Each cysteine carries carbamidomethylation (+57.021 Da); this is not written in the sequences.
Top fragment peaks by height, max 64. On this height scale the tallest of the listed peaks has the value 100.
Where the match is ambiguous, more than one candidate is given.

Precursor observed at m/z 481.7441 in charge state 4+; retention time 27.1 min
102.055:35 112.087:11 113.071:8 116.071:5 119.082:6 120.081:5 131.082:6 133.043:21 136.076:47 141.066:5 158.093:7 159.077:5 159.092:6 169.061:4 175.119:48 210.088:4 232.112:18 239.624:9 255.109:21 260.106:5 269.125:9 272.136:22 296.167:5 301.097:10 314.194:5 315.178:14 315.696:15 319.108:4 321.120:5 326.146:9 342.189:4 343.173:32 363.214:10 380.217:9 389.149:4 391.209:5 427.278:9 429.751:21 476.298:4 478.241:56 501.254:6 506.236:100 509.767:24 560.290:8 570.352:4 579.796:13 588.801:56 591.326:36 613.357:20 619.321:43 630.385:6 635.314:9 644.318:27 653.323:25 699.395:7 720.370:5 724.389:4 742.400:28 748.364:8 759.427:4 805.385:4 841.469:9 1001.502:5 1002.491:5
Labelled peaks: 175.119 is y1 +R, 630.385 is y4 +WLR, 315.696 is y4++, 759.427 is y5 +E, 380.217 is y5++, 429.751 is y6++ +V, 509.767 is y7++ +C, 560.290 is y8++ +T, 588.801 is y9++ +G, 653.323 is y10++ +E, 272.136 is b2 +DR, 343.173 is b3 +A, 506.236 is b4 +Y, 619.321 is b5 +L, 748.364 is b6 +E, 805.385 is b7 +G, 158.093 is y1-NH3, 314.194 is y2-NH3, 427.278 is y3-NH3, 613.357 is y4-NH3, 742.400 is y5-NH3, 841.469 is y6-NH3, 1001.502 is y7-NH3, 501.254 is y7-NH3++, 579.796 is y9-H2O++, 644.318 is y10-H2O++, 255.109 is b2-NH3, 326.146 is b3-NH3, 315.178 is a3, 478.241 is a4, 591.326 is a5, 720.370 is a6, 131.082 is int. GT-CO, 141.066 is int. GT-H2O, 159.077 is int. GT, 232.112 is int. CV-CO, 260.106 is int. CV, 301.097 is int. GTC-H2O, 319.108 is int. GTC, 389.149 is int. CVE, 391.209 is int. RAY, 102.055 is immonium E, 112.087 is immonium R-NH3, 133.043 is immonium C(cam), 136.076 is immonium Y, 159.092 is immonium W
Candidate peptides:
* DRAYLEGTCVEWLRR (prob. 0.99)
Mods: only the fixed ones | Formula: C83H130N26O25S | Theoretical neutral mass: 1922.9421 Da | Matched intensity: 89% | Backbone bonds with an ion: 11 of 14 | Order taken from the database: D1-R2, W12-R14

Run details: The analysed material came from Homo sapiens. Conditions of this sample: strain: EBV-transformed B-lymphoblastoid cell line; material: cells; medium: RPMI with 10% fetal calf serum; extract: HLA-DQ bound peptides, anti-DQ affinity purification and acid elution; method: nano-LC C18, Q Exactive data-dependent acquisition, positive mode. How were the ions fragmented? By HCD.